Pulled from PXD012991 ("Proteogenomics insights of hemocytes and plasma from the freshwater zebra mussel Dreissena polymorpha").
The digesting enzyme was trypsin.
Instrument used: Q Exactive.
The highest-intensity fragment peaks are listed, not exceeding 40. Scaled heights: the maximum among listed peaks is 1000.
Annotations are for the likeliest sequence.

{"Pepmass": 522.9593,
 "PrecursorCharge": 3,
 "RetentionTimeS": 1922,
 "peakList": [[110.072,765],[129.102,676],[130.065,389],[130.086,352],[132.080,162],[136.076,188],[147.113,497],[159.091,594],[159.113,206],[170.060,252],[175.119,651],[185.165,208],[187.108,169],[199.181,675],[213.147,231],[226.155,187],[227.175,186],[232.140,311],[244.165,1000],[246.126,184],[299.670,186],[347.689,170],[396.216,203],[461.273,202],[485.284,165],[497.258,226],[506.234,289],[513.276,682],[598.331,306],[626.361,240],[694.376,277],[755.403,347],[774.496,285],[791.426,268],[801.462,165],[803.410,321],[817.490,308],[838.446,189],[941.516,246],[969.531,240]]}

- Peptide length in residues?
  It contains 13 residues.

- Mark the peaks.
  {"147.113": "y1", "461.273": "y4", "598.331": "y5", "299.670": "y5 2+", "941.516": "y8", "513.276": "b4", "626.361": "b5", "755.403": "b6", "969.531": "b8", "129.102": "y1-H2O", "130.086": "y1-NH3", "694.376": "y6-NH3", "838.446": "b7-H2O", "485.284": "a4", "110.072": "Imm-H"}

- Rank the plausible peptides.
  {"RINELETIHTNVK": 0.99}